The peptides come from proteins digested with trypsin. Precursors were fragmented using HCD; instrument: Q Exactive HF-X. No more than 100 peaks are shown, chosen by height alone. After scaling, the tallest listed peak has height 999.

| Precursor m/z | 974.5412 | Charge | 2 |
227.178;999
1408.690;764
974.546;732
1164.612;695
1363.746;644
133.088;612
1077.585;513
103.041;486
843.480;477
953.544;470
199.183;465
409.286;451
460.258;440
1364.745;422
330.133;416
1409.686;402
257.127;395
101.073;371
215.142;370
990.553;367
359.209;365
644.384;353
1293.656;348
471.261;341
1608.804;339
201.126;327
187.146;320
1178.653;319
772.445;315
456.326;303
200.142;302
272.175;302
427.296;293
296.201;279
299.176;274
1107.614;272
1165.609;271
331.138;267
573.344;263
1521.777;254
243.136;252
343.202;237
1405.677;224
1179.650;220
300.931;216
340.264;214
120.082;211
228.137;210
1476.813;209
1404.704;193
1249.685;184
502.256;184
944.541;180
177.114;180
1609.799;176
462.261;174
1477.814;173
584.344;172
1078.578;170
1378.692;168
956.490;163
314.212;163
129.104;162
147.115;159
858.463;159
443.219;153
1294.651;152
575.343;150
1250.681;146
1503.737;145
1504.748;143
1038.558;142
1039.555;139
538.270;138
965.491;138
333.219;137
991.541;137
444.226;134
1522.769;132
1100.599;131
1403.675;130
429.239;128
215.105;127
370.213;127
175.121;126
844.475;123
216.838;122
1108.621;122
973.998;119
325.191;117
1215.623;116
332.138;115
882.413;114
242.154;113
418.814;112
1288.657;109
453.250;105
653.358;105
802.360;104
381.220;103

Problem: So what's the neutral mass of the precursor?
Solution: The neutral mass is 1947.068 Da, from (m/z − 1.00728) × 2.

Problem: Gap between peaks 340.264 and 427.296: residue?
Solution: Subtraction gives 87.032, which matches the residue mass of serine (S) (87.032).

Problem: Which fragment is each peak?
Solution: 175.121 y1; 272.175 y2; 359.209 y3; 460.258 y4; 573.344 y5; 644.384 y6; 772.445 y7; 843.480 y8; 990.553 y9; 1077.585 y10; 1164.612 y11; 1293.656 y12; 1408.690 y13; 1521.777 y14; 1608.804 y15; 227.178 b2; 340.264 b3; 427.296 b4; 409.286 b4-H2O; 199.183 a2; 296.201 int LLS-H2O; 314.212 int LLS; 429.239 int LSLD; 101.073 Imm-Q; 120.082 Imm-F; 1165.609 y11 M+1; 1294.651 y12 M+1; 1409.686 y13 M+1; 1522.769 y14 M+1; 1609.799 y15 M+1

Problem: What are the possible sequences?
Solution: LLLSLDESSFAQALTSPR, 90%

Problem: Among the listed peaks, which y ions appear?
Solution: y1, y2, y3, y4, y5, y6, y7, y8, y9, y10, y11, y12, y13, y14 and y15.